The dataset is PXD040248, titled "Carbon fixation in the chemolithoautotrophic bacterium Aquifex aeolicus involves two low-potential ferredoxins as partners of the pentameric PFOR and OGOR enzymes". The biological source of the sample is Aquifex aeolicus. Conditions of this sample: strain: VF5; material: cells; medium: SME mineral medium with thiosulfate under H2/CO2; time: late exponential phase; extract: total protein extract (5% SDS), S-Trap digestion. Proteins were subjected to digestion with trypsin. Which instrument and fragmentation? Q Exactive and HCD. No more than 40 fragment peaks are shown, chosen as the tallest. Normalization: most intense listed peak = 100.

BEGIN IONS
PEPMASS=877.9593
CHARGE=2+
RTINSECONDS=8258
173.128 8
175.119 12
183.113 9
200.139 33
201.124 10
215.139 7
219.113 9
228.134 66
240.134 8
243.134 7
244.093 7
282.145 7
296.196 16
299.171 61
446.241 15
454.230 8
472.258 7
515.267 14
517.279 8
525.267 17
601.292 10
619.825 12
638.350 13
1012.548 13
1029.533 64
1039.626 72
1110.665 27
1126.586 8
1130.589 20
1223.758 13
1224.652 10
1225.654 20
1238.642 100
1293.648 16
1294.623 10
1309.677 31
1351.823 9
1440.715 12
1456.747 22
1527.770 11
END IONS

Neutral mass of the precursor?
Subtract 1.00728 from the m/z and multiply the result by 2: 1753.904 Da.

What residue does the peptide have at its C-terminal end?
Lysine, written K.

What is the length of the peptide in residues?
16 amino acid residues.

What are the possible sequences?
#1 NLAFAPEFNIIAGSYK: 0.99

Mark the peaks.
a2 at 200.139, int(AF) at 219.113, b2 at 228.134, b3-NH3 at 282.145, b3 at 299.171, b4 at 446.241, y4 at 454.230, b5 at 517.279, y5 at 525.267, y11^2+ at 619.825, y6 at 638.350, y9 at 1012.548, y11 at 1238.642, y12 at 1309.677, y13 at 1456.747

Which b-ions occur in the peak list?
b2, b3, b4 and b5.

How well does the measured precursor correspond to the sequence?
Theoretical m/z 877.9592; mass error +0.1 ppm.